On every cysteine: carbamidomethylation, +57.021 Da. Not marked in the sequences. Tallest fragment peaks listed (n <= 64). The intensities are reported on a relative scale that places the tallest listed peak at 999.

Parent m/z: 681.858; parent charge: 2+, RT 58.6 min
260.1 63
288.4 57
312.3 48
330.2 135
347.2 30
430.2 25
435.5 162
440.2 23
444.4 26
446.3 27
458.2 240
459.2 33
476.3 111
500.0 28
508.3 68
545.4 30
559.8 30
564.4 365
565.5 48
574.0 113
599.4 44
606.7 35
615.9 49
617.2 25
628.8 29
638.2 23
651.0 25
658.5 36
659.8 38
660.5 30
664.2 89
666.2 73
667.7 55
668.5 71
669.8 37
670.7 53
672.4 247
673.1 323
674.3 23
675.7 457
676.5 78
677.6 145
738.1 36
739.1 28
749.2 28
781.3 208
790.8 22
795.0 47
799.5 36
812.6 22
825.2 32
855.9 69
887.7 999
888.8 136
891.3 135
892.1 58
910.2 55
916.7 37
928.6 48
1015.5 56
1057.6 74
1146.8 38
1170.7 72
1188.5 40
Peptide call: ESMQPLLEFLR - firm
Modified residues: none; Calculated mass: 1361.7013 Da; Backbone bonds with an ion: 6 of 10; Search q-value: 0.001; Residues whose order the peaks leave open: E1-S2, M3-Q4, P5-L6, L10-R11
Annotated peaks: [(288.4, "y_2"), (330.2, "b_3-H2O"), (435.5, "y_3 or y_7-H2O++"), (444.4, "y_7++"), (458.2, "b_4-H2O"), (476.3, "b_4"), (545.4, "a_5"), (564.4, "y_4"), (565.5, "y_4 13C"), (574.0, "y_9++"), (658.5, "a_6"), (660.5, "y_5-NH3"), (668.5, "b_6-H2O"), (673.1, "p-H2O++"), (677.6, "y_5"), (799.5, "b_7"), (887.7, "y_7"), (888.8, "y_7 13C"), (928.6, "b_8"), (1057.6, "b_9-H2O"), (1146.8, "y_9"), (1170.7, "b_10-H2O")]

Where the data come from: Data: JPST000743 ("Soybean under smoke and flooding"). The sample: organism: Glycine max. Protein digestion was performed with trypsin. Instrument = LTQ Orbitrap. MS2 resolution: low (0.5 m/z tolerance).